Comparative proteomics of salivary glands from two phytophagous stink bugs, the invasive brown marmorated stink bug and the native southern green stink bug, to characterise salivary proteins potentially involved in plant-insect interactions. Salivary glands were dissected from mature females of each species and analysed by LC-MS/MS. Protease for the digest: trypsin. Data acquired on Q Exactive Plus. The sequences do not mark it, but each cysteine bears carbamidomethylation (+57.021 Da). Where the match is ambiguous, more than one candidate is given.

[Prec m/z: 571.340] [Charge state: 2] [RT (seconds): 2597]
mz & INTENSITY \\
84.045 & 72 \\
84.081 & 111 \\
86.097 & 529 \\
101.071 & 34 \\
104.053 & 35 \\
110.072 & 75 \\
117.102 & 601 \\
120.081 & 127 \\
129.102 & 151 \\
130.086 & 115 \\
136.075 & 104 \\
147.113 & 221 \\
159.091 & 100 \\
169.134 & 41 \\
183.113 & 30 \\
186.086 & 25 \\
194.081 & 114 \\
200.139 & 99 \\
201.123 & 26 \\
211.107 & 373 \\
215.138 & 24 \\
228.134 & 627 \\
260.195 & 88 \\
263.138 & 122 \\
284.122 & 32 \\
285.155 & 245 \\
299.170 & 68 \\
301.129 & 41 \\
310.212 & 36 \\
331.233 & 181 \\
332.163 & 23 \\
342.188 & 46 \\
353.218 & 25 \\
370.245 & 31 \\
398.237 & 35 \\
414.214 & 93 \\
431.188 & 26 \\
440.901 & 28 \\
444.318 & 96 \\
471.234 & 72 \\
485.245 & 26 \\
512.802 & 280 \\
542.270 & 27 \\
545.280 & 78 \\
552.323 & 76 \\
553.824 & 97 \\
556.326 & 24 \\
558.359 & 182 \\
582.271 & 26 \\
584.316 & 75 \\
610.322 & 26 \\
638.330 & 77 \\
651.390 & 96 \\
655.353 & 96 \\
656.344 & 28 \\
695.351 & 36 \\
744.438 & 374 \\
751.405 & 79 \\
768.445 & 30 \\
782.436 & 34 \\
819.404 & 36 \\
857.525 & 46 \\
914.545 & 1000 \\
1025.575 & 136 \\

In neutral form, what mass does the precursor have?
In daltons, 1140.665, from (m/z − 1.00728) × 2.

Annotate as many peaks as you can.
- y1, 147.113
- y2, 260.195
- y3, 331.233
- y4, 444.318
- y5, 558.359
- y6, 744.438
- y7, 857.525
- y8, 914.545
- b2, 228.134
- b3, 285.155
- b4, 398.237
- b5, 584.316
- y1-18, 129.102
- y1-17, 130.086
- y9-17, 1025.575
- b2-17, 211.107
- a2, 200.139
- a4, 370.245
- a5, 556.326
- int(QG), 186.086
- int(QGL), 299.170
- int(WN), 301.129
- int(LWN), 414.214
- int(GLWN), 471.234
- immonium Q-17, 84.045
- immonium K-17, 84.081
- immonium L/I, 86.097
- immonium Q, 101.071
- immonium W, 159.091

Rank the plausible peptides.
VQGLWNIAIK [0.99]

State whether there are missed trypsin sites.
The peptide contains none.

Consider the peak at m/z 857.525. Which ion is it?
m/z 857.525 = y7; the last 7 residues (LWNIAIK), charge 1+.

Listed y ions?
y1, y2, y3, y4, y5, y6, y7 and y8.